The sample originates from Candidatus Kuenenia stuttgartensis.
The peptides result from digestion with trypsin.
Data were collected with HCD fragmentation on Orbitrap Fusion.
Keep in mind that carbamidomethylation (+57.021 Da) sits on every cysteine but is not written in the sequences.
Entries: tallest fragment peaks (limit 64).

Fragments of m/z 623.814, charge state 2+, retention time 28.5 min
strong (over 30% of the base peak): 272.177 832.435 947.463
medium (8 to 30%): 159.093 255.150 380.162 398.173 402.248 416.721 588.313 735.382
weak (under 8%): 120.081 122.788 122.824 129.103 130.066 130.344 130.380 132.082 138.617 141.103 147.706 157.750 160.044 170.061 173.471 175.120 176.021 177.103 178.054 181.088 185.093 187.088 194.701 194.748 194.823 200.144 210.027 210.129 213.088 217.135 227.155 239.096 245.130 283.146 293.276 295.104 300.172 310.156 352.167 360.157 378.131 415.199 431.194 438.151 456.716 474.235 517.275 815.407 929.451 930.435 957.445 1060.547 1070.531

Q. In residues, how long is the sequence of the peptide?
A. Residue count: 10.

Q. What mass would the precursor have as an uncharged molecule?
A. That works out to 1245.613 Da: (m/z − 1.00728) × 2.

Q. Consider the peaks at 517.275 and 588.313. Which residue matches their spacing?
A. Measured gap 71.038 versus residue mass 71.037: a match to alanine (A).

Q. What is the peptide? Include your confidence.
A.
#1 WIDPFADQVR [99%]

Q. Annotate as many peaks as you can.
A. 120.081 imm. F, 159.093 imm. W, 175.120 y1, 185.093 int. DP-CO, 213.088 int. DP, 217.135 int. PF-CO, 245.130 int. PF, 272.177 a2, 300.172 b2, 360.157 int. DPF, 402.248 y3, 415.199 b3, 416.721 y7++, 431.194 int. DPFA, 474.235 y8++, 517.275 y4, 588.313 y5, 735.382 y6, 815.407 y7-NH3, 832.435 y7, 929.451 y8-H2O, 930.435 y8-NH3, 947.463 y8, 1060.547 y9

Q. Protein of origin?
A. Uncharacterized protein (KSMBR1_0710, A0A2C9CBY3, Kuenenia stuttgartiensis), residues 17 to 26 (other genes whose proteins hold it: 2).

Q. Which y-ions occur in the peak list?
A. y1, y3, y4, y5, y6, y7, y8 and y9.